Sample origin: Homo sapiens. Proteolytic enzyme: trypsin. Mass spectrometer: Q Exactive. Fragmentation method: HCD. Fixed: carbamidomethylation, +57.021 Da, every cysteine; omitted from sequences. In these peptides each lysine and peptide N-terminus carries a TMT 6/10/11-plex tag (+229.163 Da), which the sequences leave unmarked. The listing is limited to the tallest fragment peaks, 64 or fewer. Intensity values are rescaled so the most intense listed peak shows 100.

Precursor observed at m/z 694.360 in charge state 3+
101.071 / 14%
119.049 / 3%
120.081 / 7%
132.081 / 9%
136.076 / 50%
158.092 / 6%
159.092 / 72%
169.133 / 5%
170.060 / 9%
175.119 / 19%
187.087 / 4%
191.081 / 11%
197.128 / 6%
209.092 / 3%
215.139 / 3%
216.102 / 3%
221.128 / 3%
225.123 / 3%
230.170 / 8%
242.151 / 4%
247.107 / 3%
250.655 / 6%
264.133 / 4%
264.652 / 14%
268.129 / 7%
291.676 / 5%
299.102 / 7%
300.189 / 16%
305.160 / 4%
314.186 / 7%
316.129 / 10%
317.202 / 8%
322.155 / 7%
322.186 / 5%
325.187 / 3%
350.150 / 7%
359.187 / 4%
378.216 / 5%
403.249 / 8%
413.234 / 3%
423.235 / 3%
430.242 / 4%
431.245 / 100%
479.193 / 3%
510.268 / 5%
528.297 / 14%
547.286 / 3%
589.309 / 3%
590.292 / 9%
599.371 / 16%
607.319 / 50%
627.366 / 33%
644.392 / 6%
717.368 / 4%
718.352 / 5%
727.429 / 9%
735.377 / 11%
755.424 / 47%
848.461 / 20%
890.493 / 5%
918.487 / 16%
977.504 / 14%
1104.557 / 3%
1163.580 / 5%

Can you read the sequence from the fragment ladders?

The precursor's neutral mass is 2080.058 Da, given m/z 694.360 and charge 3+.

The y-ion series, read from the C-terminus, with a start of 19.018 (water plus a proton):
y1 175.119: +156.101 = R
y2 322.186: +147.067 = F
y3 423.235: +101.049 = T
y4 510.268: +87.033 = S
y5 607.319: +97.051 = P
y6 735.377: +128.058 = Q
y7 848.461: +113.084 = L/I
y8 977.504: +129.043 = E
y9 1163.580: +186.076 = W
Between the last y ion and the whole peptide (MH+): 917.49 = a gap, not read here

b ions in order from the N-terminus, measured from a proton (1.007):
b1 317.202: +316.195 = S with the terminal +229.16
b2 431.245: +114.043 = N
b3 528.297: +97.052 = P
b4 627.366: +99.069 = V
b5 755.424: +128.058 = Q
b6 918.487: +163.063 = Y
b7 1104.557: +186.070 = W

The peptide assignment is SNPVQYWEIQPSTFR, for which the calculated mass is 2080.058 Da. The mass differences alone cannot distinguish L from I.

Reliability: 0.99
What each peak is:
- imm Q, 101.071
- imm F, 120.081
- imm Y, 136.076
- y1-NH3+, 158.092
- imm W, 159.092
- PV-CO internal, 169.133
- y1+, 175.119
- PV internal, 197.128
- tag ion, 230.170
- IQ internal, 242.151
- y2-NH3+, 305.160
- WE internal, 316.129
- b1+, 317.202
- YW-CO internal, 322.155
- y2+, 322.186
- PVQ internal, 325.187
- YW internal, 350.150
- y6-H2O++, 359.187
- a2+, 403.249
- b2-H2O+, 413.234
- y3+, 423.235
- b2+, 431.245
- YWE internal, 479.193
- y4+, 510.268
- b3+, 528.297
- y5-H2O+, 589.309
- y5-NH3+, 590.292
- a4+, 599.371
- y5+, 607.319
- b4+, 627.366
- y6-H2O+, 717.368
- y6-NH3+, 718.352
- a5+, 727.429
- y6+, 735.377
- b5+, 755.424
- y7+, 848.461
- a6+, 890.493
- b6+, 918.487
- y8+, 977.504
- b7+, 1104.557
- y9+, 1163.580